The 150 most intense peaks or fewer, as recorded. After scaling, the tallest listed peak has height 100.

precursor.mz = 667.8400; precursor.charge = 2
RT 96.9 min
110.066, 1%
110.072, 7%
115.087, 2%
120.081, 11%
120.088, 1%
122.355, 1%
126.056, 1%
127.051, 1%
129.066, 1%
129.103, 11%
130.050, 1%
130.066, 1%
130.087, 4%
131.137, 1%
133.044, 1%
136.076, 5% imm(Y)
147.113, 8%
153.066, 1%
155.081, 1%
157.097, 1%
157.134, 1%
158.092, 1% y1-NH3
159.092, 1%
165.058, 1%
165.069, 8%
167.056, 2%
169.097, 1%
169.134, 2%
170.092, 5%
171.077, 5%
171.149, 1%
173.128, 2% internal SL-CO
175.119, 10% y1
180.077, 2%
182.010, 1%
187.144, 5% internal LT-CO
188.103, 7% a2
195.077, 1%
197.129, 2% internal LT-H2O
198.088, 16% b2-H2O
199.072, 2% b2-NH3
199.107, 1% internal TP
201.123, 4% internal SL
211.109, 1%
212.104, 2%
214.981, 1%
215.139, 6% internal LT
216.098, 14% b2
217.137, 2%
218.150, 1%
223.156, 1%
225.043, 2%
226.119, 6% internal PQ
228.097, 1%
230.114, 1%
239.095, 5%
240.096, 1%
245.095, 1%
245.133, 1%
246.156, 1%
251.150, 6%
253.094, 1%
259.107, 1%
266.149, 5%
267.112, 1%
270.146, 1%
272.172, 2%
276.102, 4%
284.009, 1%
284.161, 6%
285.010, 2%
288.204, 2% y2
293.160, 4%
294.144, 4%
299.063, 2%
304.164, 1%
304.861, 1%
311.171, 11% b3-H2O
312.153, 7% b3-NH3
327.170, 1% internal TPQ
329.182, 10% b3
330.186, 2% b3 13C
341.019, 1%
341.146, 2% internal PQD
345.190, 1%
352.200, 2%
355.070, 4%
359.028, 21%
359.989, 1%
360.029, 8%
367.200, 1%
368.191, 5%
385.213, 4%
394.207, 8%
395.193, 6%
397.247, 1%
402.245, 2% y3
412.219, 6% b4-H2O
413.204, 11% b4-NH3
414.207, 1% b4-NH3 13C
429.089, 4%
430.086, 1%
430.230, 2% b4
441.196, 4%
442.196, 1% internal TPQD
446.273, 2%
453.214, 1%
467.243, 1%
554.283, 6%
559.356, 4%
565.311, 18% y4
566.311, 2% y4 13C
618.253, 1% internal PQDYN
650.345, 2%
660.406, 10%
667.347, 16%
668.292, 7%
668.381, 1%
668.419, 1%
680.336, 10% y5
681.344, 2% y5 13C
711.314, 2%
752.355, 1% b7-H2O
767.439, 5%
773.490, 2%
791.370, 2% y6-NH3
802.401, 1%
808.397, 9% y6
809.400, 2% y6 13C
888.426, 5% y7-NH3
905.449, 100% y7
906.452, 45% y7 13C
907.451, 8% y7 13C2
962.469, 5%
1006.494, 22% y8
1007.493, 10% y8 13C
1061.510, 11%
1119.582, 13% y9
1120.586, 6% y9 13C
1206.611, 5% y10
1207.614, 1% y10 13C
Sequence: QSLTPQDYNLR (very strong, 99%)
Mods: none
Formula: C57H91N17O20
Precursor mass error: +2.1 ppm
Explained intensity: 57%
From protein: Protein PRRC1 (PRRC1, Q96M27)
Protein positions: 378-388
Organism: Homo sapiens
Measured neutral mass: 1333.665 Da
Order taken from the database: none

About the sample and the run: This sample is of Homo sapiens origin. Sample conditions: strain: HEK293T; material: cells; method: Q Exactive, data-dependent MS/MS. Fragmentation method: HCD.